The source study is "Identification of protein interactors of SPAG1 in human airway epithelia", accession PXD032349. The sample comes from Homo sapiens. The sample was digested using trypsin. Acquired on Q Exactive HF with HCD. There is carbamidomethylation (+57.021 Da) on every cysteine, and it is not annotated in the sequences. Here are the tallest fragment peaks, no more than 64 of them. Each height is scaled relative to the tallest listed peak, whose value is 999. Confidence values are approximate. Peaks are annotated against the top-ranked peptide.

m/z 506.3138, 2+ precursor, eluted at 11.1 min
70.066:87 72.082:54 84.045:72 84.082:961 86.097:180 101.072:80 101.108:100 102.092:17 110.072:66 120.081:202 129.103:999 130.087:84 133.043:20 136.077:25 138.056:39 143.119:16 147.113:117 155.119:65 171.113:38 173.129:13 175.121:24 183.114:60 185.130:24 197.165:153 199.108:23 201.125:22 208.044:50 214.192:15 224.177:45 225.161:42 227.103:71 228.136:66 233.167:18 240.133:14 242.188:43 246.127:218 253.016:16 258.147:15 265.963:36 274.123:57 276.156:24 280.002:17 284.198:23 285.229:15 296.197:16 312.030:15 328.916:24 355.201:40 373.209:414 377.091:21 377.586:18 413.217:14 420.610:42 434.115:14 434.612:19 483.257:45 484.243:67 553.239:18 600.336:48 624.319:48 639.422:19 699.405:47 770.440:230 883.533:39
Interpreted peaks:
imm(P)	70.066
imm(V)	72.082
imm(E-H2O)	84.045
imm(K-NH3)	84.082
imm(L/I)	86.097
imm(Q)	101.072
a_1	101.108
y_1-H2O	129.103
y_1-NH3	130.087
y_1	147.113
a_2	214.192
b_2-H2O	224.177
b_2-NH3	225.161
b_2	242.188
y_2-H2O	258.147
y_2	276.156
int IAV	284.198
a_3	285.229
b_3-NH3	296.197
y_3-H2O	355.201
y_3	373.209
y_4-H2O	483.257
y_4-NH3	484.243
y_5	600.336
b_6	639.422
y_6	699.405
y_7	770.440
y_8	883.533
Likeliest peptide: KIAVVQPEK
Confidence in the match: 99%
Monoisotopic mass: 1010.6124 Da
Matched intensity: 71%
Backbone bonds with an ion: 7 of 8
Residues the ladder does not order: V5-Q6